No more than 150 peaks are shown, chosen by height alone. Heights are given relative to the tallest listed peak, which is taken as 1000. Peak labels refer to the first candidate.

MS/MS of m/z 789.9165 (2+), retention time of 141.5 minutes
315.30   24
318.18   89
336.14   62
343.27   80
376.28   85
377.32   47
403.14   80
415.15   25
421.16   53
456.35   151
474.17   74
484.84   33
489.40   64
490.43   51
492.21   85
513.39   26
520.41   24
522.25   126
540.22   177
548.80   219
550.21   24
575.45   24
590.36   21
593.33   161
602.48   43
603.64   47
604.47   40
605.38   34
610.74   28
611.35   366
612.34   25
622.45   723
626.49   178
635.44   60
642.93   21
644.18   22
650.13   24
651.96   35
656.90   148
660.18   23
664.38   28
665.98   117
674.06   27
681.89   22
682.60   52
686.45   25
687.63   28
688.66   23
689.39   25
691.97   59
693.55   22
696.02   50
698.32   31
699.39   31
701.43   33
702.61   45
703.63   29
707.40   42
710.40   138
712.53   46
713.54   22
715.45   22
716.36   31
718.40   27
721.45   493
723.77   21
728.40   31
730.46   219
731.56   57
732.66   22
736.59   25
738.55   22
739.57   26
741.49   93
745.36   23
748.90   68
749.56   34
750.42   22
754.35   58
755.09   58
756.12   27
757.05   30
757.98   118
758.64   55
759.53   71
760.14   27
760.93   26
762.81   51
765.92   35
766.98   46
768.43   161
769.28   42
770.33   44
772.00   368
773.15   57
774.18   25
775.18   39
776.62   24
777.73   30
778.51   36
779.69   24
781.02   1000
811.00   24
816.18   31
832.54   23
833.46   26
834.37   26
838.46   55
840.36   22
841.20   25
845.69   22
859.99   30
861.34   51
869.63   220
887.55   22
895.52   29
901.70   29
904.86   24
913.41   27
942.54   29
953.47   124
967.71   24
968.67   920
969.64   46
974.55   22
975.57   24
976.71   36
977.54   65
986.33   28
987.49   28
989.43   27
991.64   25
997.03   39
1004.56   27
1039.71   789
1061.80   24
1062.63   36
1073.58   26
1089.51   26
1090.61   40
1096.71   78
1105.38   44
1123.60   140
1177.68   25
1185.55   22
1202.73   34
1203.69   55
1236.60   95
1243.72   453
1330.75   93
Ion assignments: 315.30 a1 | 318.18 y3-18 | 336.14 y3 | 343.27 b1 | 456.35 b2 | 513.39 b3 | 522.25 y5-18 | 540.22 y5 | 593.33 y6-18 | 611.35 y6 | 612.34 y6 13C | 626.49 b4 | 710.40 y7 | 741.49 b5 | 781.02 prec-18(2+) | 838.46 y8 | 869.63 b6 | 953.47 y9 | 968.67 b7 | 969.64 b7 13C | 1039.71 b8 | 1096.71 b9 | 1123.60 y11 | 1236.60 y12 | 1243.72 b10 | 1330.75 b11
Ranked matches:
* [+229.1629]-IIGLDQVAGM[+15.9949]SET 99%
Modifications: a TMT 6/10/11-plex tag on the N-terminus and oxidation on M10
Elemental formula: C64[13C]4H116N15[15N]O24S
Calculated mass: 1577.8174 Da
Mass error: +0.7 ppm
Intensity explained: 46%
Cleavages seen: 11 of 12
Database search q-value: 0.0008
Protein match: Myosin-9 (MYH9, P35579)
Residues: 618-630
Organism: Homo sapiens
Neutral mass: 1577.818 Da

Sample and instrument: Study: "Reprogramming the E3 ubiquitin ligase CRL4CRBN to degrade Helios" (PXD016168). The sample is from Homo sapiens. The sample: run type: fraction series; strain: Jurkat; material: cells; health: T-cell acute lymphoblastic leukemia cell line; time: 4 hours; tmt channels: vehicle (DMSO) x3, ALV1 1 µM, ALV2 1 µM; fraction: 24. Protein digestion was performed with trypsin. MS/MS on Orbitrap Fusion Lumos, fragmentation by CID. Fragment tolerance: 0.5 m/z.